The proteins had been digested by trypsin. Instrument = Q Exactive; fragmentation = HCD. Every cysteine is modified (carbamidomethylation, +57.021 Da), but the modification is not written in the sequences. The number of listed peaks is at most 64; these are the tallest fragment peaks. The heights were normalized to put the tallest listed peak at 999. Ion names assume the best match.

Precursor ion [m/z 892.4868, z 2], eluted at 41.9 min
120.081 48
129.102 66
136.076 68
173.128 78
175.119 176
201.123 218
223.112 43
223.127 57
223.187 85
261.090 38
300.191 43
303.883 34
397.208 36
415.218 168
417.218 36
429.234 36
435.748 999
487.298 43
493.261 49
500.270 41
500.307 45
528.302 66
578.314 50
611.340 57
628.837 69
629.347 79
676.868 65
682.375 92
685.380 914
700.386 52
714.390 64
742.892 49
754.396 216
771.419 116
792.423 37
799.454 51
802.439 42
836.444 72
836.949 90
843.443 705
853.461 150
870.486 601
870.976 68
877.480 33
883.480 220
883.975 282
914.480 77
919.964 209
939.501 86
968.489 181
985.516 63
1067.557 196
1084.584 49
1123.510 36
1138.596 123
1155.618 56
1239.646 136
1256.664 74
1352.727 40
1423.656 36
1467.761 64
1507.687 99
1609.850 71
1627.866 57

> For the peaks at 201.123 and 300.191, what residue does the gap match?
They sit 99.068 apart, and that matches valine (V) (residue mass 99.068).

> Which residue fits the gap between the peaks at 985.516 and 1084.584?
Observed difference: 99.068. Matching residue: valine (V). Residue mass: 99.068.

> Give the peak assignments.
a2 = 173.13, y1 = 175.12, b2 = 201.12, b3 = 300.19, b4-H2O = 397.21, b4 = 415.22, y3 = 417.22, VDLT internal = 429.23, y8++ = 493.26, a5 = 500.31, b5 = 528.30, y10++ = 578.31, b6-H2O = 611.34, y11++ = 628.84, b6 = 629.35, y12-NH3++ = 676.87, b7-H2O = 682.38, y12++ = 685.38, b7 = 700.39, y13++ = 742.89, y6-NH3 = 754.40, y6 = 771.42, y14++ = 792.42, b8 = 799.45, y7-NH3 = 853.46, y7 = 870.49, precursor-H2O++ = 883.48, precursor-NH3++ = 883.98, b9 = 914.48, y8-NH3 = 968.49, y8 = 985.52, y9-NH3 = 1067.56, y9 = 1084.58, y10-NH3 = 1138.60, y10 = 1155.62, y11-NH3 = 1239.65, y11 = 1256.66, y12-NH3 = 1352.73, y13-NH3 = 1467.76, b15 = 1609.85

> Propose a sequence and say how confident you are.
SLVDLTAVDVPTRQNR (99%)

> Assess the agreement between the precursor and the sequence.
Error in ppm: +0.1 (calculated m/z 892.4867).